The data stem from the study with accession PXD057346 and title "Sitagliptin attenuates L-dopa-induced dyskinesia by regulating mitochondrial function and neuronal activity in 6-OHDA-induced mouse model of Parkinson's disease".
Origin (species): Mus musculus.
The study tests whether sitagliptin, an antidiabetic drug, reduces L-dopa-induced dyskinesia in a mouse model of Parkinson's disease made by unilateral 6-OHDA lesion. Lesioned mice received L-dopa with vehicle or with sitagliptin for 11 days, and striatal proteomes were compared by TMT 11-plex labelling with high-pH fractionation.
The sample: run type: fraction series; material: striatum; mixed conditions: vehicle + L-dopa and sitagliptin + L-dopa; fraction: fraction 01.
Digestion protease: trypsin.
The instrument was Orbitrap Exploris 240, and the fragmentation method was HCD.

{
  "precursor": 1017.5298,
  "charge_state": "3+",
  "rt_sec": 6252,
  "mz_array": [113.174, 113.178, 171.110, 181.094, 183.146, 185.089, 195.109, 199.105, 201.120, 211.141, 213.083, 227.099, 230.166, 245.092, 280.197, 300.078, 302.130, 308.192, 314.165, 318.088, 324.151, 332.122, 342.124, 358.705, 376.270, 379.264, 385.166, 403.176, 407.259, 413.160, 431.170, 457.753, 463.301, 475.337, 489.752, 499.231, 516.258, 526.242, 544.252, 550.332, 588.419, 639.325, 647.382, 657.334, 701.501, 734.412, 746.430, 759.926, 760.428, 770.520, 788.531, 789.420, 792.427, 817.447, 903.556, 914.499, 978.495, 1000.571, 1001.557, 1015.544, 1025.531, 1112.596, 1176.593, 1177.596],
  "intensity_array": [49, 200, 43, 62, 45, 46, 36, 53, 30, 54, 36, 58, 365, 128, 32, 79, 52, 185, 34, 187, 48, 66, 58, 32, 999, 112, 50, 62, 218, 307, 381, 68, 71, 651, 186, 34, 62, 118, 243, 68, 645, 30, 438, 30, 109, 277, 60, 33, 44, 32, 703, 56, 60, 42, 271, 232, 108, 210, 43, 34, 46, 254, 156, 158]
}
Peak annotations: 376.270 y1 | 463.301 y2 | 550.332 y3 | 647.382 y4 | 734.412 y5 | 978.495 y7 | 489.752 y7 2+ | 1176.593 y9 | 431.170 b4 | 544.252 b5 | 657.334 b6 | 358.705 y5-H2O 2+ | 817.447 y6-CH4SO | 914.499 y7-CH4SO | 457.753 y7-CH4SO 2+ | 1015.544 y8-CH4SO | 1112.596 y9-CH4SO | 213.083 b2-H2O | 342.124 b3-H2O | 413.160 b4-H2O | 526.242 b5-H2O | 639.325 b6-H2O | 403.176 a4 | 516.258 a5 | 302.130 TEA internal | 308.192 PPL internal | 314.165 EAL internal | 324.151 PEP internal | 332.122 PM(+15.99)S internal | 407.259 PPLV internal | 230.166 cleaved tag | 1177.596 y9 isotope
Peptide: ETEALLQSIGISPEPPLVPTPM(+15.99)SPSSK(+229.16) 0.90
Modifications: oxidation on M22 and a TMT 6/10/11-plex tag on K27
Molecular formula: C132[13C]4H225N30[15N]O45S
Theoretical neutral mass: 3049.6096 Da
Error: -13.8 ppm
Bonds covered: 10 of 26
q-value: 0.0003
Protein match: Cytoplasmic dynein 1 intermediate chain 1 (Dync1i1, O88485)
Neutral mass: 3049.568 Da